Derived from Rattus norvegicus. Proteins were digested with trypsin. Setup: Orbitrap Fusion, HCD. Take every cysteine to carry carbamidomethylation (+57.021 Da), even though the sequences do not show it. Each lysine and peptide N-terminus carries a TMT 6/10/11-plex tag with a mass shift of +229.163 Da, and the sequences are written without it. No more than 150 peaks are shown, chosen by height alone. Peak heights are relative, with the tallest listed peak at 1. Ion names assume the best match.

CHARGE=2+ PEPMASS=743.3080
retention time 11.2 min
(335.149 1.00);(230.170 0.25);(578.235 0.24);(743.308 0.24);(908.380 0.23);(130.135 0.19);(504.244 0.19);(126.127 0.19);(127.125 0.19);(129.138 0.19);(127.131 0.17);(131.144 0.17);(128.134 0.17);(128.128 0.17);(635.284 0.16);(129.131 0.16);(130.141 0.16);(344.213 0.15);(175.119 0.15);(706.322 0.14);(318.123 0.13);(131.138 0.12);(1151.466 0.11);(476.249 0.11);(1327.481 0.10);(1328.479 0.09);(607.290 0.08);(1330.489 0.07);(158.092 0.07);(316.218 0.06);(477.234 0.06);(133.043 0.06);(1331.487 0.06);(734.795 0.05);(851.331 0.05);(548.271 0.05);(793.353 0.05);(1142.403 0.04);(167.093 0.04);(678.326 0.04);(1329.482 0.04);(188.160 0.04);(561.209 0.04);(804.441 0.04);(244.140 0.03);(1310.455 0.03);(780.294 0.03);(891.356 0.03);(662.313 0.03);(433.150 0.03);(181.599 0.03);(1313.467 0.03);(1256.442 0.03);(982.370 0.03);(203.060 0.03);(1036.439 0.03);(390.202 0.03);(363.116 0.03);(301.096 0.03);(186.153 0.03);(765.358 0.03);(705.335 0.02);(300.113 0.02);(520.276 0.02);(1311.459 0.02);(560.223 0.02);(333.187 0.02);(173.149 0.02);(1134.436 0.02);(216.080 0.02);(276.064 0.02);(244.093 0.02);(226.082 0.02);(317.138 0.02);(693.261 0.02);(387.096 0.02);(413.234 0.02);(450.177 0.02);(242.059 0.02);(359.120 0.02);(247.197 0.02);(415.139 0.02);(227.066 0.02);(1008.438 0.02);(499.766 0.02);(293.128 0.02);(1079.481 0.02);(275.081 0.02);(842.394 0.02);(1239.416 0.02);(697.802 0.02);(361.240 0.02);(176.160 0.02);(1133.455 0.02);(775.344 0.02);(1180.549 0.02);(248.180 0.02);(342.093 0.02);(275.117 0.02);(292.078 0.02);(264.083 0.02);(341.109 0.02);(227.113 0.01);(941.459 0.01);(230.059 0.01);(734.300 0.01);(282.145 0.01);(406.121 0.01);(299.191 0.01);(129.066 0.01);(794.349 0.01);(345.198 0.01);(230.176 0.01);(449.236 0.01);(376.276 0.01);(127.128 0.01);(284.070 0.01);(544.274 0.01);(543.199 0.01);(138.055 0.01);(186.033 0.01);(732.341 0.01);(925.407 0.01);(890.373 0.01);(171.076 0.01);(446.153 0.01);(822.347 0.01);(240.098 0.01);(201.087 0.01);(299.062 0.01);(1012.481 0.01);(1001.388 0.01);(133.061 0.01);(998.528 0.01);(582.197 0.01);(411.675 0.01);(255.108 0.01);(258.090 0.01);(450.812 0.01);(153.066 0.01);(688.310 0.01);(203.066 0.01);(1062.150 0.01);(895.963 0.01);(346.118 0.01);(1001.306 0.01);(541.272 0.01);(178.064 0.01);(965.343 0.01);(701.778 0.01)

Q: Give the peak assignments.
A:
175.119,y1
335.149,y2
450.177,y3
578.235,y4
693.261,y5
780.294,y6
851.331,y7
982.370,y8
1142.403,y9
344.213,b1
504.244,b2
635.284,b3
706.322,b4
793.353,b5
908.380,b6
1036.439,b7
1151.466,b8
158.092,y1-NH3
317.138,y2-H2O
318.123,y2-NH3
433.150,y3-NH3
560.223,y4-H2O
561.209,y4-NH3
965.343,y8-NH3
688.310,b4-H2O
775.344,b5-H2O
890.373,b6-H2O
891.356,b6-NH3
1133.455,b8-H2O
1134.436,b8-NH3
316.218,a1
476.249,a2
607.290,a3
678.326,a4
765.358,a5
1008.438,a7
734.300,precursor-H2O++
734.795,precursor-NH3++
743.308,precursor++
203.066,int SD
244.093,int DQ
264.083,int CM-CO
276.064,int DC
292.078,int CM
359.120,int DQD
363.116,int CMA
446.153,int SDQD
133.043,immonium C(cam)
230.170,cleaved tag
126.127,reporter
127.125,reporter
127.128,reporter
127.131,reporter
128.128,reporter
128.134,reporter
129.131,reporter
129.138,reporter
130.135,reporter
130.141,reporter
131.138,reporter
131.144,reporter

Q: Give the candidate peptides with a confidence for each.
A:
1) NCMASDQDCR (99%)